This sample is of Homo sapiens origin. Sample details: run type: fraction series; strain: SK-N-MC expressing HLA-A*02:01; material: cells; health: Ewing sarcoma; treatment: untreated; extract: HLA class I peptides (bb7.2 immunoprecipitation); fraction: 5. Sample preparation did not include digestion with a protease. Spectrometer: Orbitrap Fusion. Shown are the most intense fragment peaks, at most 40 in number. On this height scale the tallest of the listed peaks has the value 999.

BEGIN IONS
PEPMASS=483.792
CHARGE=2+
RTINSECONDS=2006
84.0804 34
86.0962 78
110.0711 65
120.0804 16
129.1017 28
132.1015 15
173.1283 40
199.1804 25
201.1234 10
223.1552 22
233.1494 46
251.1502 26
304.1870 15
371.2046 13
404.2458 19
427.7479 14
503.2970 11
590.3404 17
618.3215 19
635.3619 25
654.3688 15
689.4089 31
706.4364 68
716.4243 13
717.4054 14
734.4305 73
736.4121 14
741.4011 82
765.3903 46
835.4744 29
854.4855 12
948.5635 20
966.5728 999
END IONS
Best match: HLKGQAVTL - very strong
Molecular formula: C43H75N13O12
Monoisotopic mass: 965.5658 Da
Intensity explained: 77%
Cleavages seen: 4 of 8
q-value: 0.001
Source protein: DNA-dependent protein kinase catalytic subunit (PRKDC, P78527)
Location: 1687-1695
Precursor neutral mass: 965.569 Da
Order taken from the database: H1-L2, K3-A6
Interpreted peaks: immonium K-NH3 at 84.08, immonium L/I at 86.10, immonium H at 110.07, y1 at 132.10, a2 at 223.16, y2 at 233.15, b2 at 251.15, b6 at 635.36, a7 at 706.44, y7 at 716.42, b7-NH3 at 717.41, b7 at 734.43, b8 at 835.47, prec at 966.57